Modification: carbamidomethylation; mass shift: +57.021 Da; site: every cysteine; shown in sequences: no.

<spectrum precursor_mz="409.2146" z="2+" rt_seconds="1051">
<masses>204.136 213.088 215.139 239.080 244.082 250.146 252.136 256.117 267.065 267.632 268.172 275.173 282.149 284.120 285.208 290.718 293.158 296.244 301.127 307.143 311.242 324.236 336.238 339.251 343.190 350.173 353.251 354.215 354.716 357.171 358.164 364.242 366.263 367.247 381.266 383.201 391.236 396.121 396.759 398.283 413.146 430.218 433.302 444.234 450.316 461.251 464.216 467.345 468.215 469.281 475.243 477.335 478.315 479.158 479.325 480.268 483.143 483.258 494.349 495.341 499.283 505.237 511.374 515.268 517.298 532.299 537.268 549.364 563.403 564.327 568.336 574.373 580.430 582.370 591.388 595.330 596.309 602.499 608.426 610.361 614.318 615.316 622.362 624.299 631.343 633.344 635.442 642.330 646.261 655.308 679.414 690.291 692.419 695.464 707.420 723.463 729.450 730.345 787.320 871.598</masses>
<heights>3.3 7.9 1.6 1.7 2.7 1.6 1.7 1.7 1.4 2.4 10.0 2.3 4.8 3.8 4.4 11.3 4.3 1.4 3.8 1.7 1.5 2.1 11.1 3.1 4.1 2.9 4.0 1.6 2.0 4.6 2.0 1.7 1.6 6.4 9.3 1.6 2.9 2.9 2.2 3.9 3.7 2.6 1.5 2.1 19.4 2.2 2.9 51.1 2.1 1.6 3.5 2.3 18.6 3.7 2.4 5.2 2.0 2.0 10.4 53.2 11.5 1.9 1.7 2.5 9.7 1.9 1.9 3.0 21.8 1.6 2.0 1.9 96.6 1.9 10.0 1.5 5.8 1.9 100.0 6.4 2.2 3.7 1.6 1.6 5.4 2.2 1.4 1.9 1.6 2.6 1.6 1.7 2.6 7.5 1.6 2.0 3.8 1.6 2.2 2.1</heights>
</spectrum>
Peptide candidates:
* WNEIAGK 90%
Modifications: none
Molecular formula: C37H56N10O11
Calculated mass: 816.4130 Da
Precursor mass error: +2.0 ppm
Matched intensity: 6%
Backbone bonds with an ion: 4 of 6
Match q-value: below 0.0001
Order taken from the database: E3-I4, G6-K7
Explained peaks:
204.136,y2 +GK
275.173,y3 +A
517.298,y5 +EI
631.343,y6 +N
301.127,b2 +WN
499.283,y5-18
250.146,y5-18^2
614.318,y6-17
413.146,b3-17

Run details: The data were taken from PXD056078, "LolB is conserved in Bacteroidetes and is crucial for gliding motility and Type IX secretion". The sample was obtained from Flavobacterium johnsoniae. Peptides were generated by digestion with trypsin. Acquired on timsTOF Pro.